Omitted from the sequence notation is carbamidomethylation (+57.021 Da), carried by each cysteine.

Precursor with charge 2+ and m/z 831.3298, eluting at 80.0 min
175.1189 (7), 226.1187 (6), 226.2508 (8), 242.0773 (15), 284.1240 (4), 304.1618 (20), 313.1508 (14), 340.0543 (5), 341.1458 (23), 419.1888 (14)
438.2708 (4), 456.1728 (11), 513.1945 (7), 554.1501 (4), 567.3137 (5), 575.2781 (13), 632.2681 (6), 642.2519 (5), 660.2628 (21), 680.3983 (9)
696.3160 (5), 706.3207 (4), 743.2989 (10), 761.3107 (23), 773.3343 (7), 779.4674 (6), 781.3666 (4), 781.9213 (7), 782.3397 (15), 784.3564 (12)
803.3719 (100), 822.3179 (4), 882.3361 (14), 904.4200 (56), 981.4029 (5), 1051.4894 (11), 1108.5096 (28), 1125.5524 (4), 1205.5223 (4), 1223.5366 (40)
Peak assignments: y1 = 175.1189, y2 = 304.1618, y3 = 419.1888, y5 = 575.2781, y6 = 706.3207, y7 = 803.3719, y8 = 904.4200, y9 = 1051.4894, y10 = 1108.5096, y11 = 1223.5366, b3 = 340.0543, b5 = 554.1501, y11-H2O = 1205.5223, y13-H3PO4(2+) = 696.3160, b3-H3PO4 = 242.0773, b4-H3PO4 = 341.1458, b5-H3PO4 = 456.1728, b6-H3PO4 = 513.1945, b7-H3PO4 = 660.2628, b8-H3PO4 = 761.3107, precursor-H3PO4(2+) = 782.3397, precursor-H2O(2+) = 822.3179
First choice: DGS(+79.97)VDGFTPMGVDER [very high, 99%]
Modified residues: phosphorylation on S3
Chemical formula: C65H101N18O29PS
Theoretical neutral mass: 1660.6440 Da
Explained intensity: 77%
Neutral mass: 1660.645 Da

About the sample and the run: The sample was prepared from Arabidopsis thaliana. The study tracks how the Arabidopsis phosphoproteome responds to abscisic acid over time in shoots and roots. Two-week-old wild-type Col-0 seedlings were treated with 50 µM ABA for 0, 15, 30 and 90 min, with three independent biological replicates per condition. Conditions of this sample: strain: Col-0; genotype: wild type; material: root; treatment: abscisic acid (ABA); dose: 50 µM; time: 0 min; extract: phosphopeptide enrichment (HAMMOC). The protease here was trypsin. Fragmentation by HCD; spectra measured on Q Exactive.